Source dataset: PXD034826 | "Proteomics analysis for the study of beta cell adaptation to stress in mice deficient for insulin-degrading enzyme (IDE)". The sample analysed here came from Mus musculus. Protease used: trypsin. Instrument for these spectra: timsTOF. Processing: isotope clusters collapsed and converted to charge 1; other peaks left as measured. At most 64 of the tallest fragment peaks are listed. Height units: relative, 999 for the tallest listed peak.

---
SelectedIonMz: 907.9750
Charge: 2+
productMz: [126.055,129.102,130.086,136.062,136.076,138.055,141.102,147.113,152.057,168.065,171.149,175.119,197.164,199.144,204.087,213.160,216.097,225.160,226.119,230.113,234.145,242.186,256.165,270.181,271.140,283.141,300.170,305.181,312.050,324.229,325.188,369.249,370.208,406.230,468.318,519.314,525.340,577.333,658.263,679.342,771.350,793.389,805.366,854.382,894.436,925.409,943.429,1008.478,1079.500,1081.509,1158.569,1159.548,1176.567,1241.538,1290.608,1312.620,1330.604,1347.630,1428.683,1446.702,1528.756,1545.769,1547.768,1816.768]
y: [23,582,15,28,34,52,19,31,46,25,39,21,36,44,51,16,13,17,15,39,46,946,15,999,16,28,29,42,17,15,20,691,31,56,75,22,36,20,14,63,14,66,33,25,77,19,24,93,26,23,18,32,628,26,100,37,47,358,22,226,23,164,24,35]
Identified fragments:
147.11  y1 +K
234.15  y2 +S
305.18  y3 +A
406.23  y4 +T
519.31  y5 +L
679.34  y6 +C[+57.0215]
793.39  y7 +N
894.44  y8 +T
1008.48  y9 +N
1176.57  y11 +PA
1290.61  y12 +N
1347.63  y13 +G
1446.70  y14 +V
1545.77  y15 +V
270.18  b2 +[+57.0215]-VI
369.25  b3 +V
468.32  b4 +V
525.34  b5 +G
130.09  y1-17
1159.55  y11-17
1330.60  y13-17
1428.68  y14-18
129.10  a1
242.19  a2
171.15  int. VV-28
199.14  int. VV
213.16  int. IV
216.10  int. NT
256.17  int. VVG
271.14  int. VGN
283.14  int. NPA
370.21  int. VVGN
658.26  int. PANTNC[+57.0215]
Shortlist:
  [+57.0215]-VIVVGNPANTNC[+57.0215]LTASK (prob. 70%)